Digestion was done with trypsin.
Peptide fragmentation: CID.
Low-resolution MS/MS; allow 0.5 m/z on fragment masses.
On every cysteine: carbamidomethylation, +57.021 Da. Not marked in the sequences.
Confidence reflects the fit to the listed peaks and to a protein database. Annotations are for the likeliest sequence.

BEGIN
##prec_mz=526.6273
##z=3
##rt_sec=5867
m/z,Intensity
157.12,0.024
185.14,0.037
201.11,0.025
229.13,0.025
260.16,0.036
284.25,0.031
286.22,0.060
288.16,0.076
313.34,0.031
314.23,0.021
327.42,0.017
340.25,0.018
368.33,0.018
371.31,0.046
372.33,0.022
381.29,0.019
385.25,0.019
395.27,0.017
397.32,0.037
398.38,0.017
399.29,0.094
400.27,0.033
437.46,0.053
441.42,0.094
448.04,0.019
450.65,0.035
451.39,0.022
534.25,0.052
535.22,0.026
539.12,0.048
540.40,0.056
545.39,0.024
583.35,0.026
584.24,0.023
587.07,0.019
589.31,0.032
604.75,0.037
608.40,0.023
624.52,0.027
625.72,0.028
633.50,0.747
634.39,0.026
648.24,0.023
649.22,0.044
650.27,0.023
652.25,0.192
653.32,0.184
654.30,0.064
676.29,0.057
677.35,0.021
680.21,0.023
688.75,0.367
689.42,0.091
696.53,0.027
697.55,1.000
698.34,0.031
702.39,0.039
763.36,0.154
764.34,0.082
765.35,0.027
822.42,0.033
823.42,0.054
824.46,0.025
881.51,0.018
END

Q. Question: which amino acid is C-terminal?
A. Lysine [K].

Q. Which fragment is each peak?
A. 284.25 y(2) +HK, 583.35 y(5) +LEG, 696.53 y(6) +I, 881.51 y(8) +GQ, 441.42 y(8) 2+, 540.40 y(10) 2+ +VV, 633.50 y(12) 2+ +GE, 697.55 y(13) 2+ +Q, 185.14 b(2) +AL, 688.75 y(13)-H2O 2+ or y(13)-NH3 2+

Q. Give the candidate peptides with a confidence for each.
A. ALQGEVVGQILEGHK (0.99)

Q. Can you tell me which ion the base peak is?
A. m/z 697.55 is y(13) 2+: the last 13 residues (QGEVVGQILEGHK), charge 2+.

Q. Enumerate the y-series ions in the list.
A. y2, y5, y6, y8, y10, y12 and y13.

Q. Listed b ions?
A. b2.

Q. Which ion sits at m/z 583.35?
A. m/z 583.35 is due to y(5), that is, the last 5 residues (LEGHK), charge 1+.